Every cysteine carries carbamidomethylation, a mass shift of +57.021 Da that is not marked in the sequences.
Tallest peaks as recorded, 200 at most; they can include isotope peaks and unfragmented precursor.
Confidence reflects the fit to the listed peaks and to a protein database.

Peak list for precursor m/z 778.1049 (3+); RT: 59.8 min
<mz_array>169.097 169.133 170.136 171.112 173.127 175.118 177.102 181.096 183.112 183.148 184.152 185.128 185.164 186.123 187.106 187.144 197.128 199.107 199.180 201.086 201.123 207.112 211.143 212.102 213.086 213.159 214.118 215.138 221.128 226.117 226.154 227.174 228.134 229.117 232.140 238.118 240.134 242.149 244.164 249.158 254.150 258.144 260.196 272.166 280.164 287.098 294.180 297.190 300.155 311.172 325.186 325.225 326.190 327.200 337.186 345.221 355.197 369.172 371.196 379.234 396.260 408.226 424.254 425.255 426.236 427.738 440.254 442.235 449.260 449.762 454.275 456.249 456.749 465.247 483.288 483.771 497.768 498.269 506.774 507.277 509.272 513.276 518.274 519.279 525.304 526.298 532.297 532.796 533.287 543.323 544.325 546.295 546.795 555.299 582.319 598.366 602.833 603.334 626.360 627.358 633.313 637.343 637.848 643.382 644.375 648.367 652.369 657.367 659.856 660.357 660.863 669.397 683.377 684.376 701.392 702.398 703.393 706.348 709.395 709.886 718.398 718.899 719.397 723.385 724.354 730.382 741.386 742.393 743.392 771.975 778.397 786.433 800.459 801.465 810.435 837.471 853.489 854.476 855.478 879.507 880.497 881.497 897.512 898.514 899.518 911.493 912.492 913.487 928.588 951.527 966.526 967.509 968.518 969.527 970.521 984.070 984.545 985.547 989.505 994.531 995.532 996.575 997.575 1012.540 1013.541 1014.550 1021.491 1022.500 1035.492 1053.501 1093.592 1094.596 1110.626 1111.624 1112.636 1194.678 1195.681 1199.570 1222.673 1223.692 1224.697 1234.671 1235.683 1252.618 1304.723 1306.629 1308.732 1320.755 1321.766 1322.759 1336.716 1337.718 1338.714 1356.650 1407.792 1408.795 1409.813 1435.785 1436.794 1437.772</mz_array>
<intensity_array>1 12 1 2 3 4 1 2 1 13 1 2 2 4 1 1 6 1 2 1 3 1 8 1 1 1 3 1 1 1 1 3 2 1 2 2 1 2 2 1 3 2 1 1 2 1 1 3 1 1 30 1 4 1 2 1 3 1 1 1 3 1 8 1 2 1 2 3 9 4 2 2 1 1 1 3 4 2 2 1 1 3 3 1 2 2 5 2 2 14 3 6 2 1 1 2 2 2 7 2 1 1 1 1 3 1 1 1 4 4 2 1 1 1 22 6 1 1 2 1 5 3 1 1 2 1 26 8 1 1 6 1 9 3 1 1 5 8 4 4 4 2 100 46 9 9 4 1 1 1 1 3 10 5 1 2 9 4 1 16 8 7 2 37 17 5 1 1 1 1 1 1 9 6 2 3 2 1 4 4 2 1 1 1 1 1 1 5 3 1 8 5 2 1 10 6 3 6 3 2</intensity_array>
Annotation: 175.118 [y1] | 232.140 [y2] | 345.221 [y3] | 543.323 [y5] | 272.166 [y5²⁺] | 644.375 [y6] | 701.392 [y7] | 800.459 [y8] | 897.512 [y9] | 449.260 [y9²⁺] | 996.575 [y10] | 1110.626 [y11] | 1320.755 [y13] | 442.235 [b4] | 513.276 [b5] | 626.360 [b6] | 741.386 [b7] | 371.196 [b7²⁺] | 854.476 [b8] | 427.738 [b8²⁺] | 911.493 [b9] | 456.249 [b9²⁺] | 1012.540 [b10] | 506.774 [b10²⁺] | 555.299 [b11²⁺] | 1222.673 [b12] | 1336.716 [b13] | 1435.785 [b14] | 718.398 [b14²⁺] | 526.298 [y5-NH3] | 683.377 [y7-H2O] | 879.507 [y9-H2O] | 440.254 [y9-H2O²⁺] | 1093.592 [y11-NH3] | 652.369 [y13-NH3²⁺] | 724.354 [b7-NH3] | 497.768 [b10-H2O²⁺] | 546.295 [b11-H2O²⁺] | 602.833 [b12-H2O²⁺] | 603.334 [b12-NH3²⁺] | 659.856 [b13-H2O²⁺] | 709.395 [b14-H2O²⁺] | 709.886 [b14-NH3²⁺] | 598.366 [a6] | 984.545 [a10] | 1194.678 [a12] | 1407.792 [a14] | 169.133 [internal VP-CO] | 171.112 [internal LG] | 181.096 [internal TP-H2O] | 183.148 [internal PI-CO] | 185.128 [internal AI] | 186.123 [internal NV-CO] | 187.144 [internal TL-CO] | 197.128 [internal VP] | 199.107 [internal TP] | 201.086 [internal EA] | 201.123 [internal VE-CO] | 211.143 [internal PI] | 214.118 [internal NV] | 215.138 [internal TL] | 228.134 [internal IN] | 229.117 [internal VE] | 240.134 [internal VGT-H2O] | 254.150 [internal PVG] | 258.144 [internal VGT] | 300.155 [internal VEA] | 311.172 [internal NVP] | 325.186 [internal PIN] | 327.200 [internal INV] | 355.197 [internal PVGT] | 424.254 [internal PINV] | 426.236 [internal TPIN] | 170.136 [internal VP-CO+i] | 184.152 [internal PI-CO+i] | 326.190 [internal PIN+i] | 425.255 [internal PINV+i] | 449.762 [y9²⁺+i] | 456.749 [b9²⁺+i] | 498.269 [b10-H2O²⁺+i] | 507.277 [b10²⁺+i] | 544.325 [y5+i] | 546.795 [b11-H2O²⁺+i] | 627.358 [b6+i] | 660.357 [b13-H2O²⁺+i] | 660.863 [b13-H2O²⁺+2i] | 702.398 [y7+i] | 718.899 [b14²⁺+i] | 719.397 [b14²⁺+2i] | 742.393 [b7+i] | 743.392 [b7+2i] | 801.465 [y8+i] | 855.478 [b8+i] | 898.514 [y9+i] | 899.518 [y9+2i] | 912.492 [b9+i] | 985.547 [a10+i] | 997.575 [y10+i] | 1013.541 [b10+i] | 1014.550 [b10+2i] | 1094.596 [y11-NH3+i] | 1111.624 [y11+i] | 1112.636 [y11+2i] | 1195.681 [a12+i] | 1321.766 [y13+i] | 1322.759 [y13+2i] | 1337.718 [b13+i] | 1338.714 [b13+2i] | 1408.795 [a14+i] | 1436.794 [b14+i]
Best match: RGVEAIDLGTPINVPVGTPTLGR [secure]
Elemental formula: C102H174N30O32
Calculated mass: 2331.2910 Da
Explained intensity: 80%
Bonds covered: 18 of 22
From protein: ATP synthase subunit beta, chloroplastic (atpB, A0T0D2)
Protein positions: 71-93
Stretches of unproven order: R1-E4, P19-T20

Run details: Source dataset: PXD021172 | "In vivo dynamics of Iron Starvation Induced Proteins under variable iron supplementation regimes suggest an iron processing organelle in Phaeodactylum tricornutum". The sample under study is from Phaeodactylum tricornutum. Digestion of the proteins employed trypsin. MS instrument: Q Exactive Plus.